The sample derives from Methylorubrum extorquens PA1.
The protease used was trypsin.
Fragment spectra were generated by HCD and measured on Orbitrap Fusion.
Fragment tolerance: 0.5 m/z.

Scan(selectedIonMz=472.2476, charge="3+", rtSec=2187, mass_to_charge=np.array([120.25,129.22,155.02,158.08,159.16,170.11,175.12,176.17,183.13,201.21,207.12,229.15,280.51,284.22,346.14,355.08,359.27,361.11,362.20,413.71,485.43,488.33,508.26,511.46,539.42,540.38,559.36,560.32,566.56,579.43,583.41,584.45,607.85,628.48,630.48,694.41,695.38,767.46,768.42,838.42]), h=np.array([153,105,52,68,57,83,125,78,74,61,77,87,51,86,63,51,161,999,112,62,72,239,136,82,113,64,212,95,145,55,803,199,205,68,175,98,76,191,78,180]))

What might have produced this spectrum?
EAAERLDAAELAR [firm, 99%]

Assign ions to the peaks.
y1-NH3 158.08; y1 175.12; b2-H2O 183.13; b2 201.21; y2-NH3 229.15; y3 359.27; y4 488.33; y9^2+ 508.26; y5 559.36; y5 isotope 560.32; y11^2+ 607.85; y6 630.48; b8-H2O 838.42

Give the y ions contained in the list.
y1, y3, y4, y5, y6, y9 and y11.

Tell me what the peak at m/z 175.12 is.
The annotation at m/z 175.12 is y1, which stands for the last residue (R), charge 1+.

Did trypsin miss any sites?
1, after R5.